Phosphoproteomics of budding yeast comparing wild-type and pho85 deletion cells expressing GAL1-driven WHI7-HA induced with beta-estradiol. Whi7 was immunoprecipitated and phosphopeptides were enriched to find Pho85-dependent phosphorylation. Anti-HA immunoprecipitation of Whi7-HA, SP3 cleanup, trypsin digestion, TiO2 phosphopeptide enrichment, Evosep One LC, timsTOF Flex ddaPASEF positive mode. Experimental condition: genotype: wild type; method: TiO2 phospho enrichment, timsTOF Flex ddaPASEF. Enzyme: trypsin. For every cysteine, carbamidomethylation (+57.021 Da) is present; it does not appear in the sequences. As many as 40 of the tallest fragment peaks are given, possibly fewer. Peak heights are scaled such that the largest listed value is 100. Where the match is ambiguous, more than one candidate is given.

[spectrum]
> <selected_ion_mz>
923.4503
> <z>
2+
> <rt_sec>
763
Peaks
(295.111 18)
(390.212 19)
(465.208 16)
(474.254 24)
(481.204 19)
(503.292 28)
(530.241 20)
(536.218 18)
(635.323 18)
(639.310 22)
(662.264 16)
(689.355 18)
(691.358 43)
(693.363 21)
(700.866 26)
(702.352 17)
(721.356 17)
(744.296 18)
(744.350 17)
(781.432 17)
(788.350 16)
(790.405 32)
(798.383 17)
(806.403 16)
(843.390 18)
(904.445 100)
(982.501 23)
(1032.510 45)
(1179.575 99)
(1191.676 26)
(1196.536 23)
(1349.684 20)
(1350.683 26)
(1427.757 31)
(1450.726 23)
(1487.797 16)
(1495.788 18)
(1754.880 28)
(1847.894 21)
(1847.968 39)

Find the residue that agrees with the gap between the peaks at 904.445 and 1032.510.
A gap of 128.065 fits glutamine (Q), residue mass 128.059.

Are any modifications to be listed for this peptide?
Yes. Modification(s): oxidation on M2.

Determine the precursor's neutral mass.
The m/z less the proton mass (1.00728), all multiplied by 2, is 1844.886 Da.

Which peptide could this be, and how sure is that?
FM[Oxidation]TTGIFQNTGELTNR, very strong

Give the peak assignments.
b2	295.111
y3	390.212
y4	503.292
b5-18	536.218
y6	689.355
y7	790.405
y8	904.445
y9	1032.510
y10	1179.575
b11-18	1196.536
y12	1349.684
y12 iso1	1350.683
y13	1450.726